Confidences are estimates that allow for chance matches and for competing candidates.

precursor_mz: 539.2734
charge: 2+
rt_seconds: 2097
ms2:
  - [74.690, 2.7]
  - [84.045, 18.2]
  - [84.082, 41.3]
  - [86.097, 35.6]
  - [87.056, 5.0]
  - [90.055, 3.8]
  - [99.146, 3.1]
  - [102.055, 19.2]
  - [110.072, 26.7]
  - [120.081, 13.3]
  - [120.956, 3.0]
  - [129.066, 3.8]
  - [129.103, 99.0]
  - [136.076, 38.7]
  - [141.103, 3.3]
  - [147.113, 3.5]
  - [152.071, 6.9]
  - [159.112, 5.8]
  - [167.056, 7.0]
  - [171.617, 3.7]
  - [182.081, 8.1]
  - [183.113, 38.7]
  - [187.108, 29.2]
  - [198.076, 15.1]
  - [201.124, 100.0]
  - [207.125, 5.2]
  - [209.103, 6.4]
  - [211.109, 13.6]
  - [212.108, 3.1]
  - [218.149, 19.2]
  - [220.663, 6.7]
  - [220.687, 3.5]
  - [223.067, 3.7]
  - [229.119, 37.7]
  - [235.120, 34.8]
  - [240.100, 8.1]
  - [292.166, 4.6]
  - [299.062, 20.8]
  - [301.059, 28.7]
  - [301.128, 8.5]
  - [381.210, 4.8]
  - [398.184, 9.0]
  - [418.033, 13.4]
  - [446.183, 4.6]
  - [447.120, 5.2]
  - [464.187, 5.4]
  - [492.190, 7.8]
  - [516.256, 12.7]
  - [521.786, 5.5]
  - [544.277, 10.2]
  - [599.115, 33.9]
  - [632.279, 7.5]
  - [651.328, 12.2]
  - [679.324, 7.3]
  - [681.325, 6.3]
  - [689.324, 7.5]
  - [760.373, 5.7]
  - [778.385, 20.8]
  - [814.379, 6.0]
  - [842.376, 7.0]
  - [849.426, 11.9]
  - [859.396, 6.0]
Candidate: EVAPHYYKA
Chance of being right: 99%
PTMs: none | Formula: C51H72N12O14 | Precursor mass error: +2.9 ppm | Intensity explained: 43% | Backbone bonds with an ion: 7 of 8 | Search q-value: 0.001 | Order taken from the database: E1-V2
What each peak is: 90.055 (y1); 218.149 (y2); 381.210 (y3); 544.277 (y4); 681.325 (y5); 778.385 (y6); 849.426 (y7); 229.119 (b2); 211.109 (b2-H2O); 516.256 (b5-H2O); 679.324 (b6-H2O); 842.376 (b7-H2O); 102.055 (a1); 201.124 (a2); 398.184 (int. PHY); 84.045 (immonium E-H2O); 84.082 (immonium K-NH3); 110.072 (immonium H); 136.076 (immonium Y)

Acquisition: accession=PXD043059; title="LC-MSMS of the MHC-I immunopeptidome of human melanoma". Source organism: Homo sapiens. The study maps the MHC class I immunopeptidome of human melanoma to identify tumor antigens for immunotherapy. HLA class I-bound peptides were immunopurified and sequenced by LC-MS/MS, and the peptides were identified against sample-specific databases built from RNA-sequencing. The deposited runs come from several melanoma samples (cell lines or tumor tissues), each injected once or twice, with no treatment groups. Recorded for this sample: extract: MHC class I immunoprecipitated peptides. The workflow contained no protease digestion step. Analysis was carried out on orbitrap.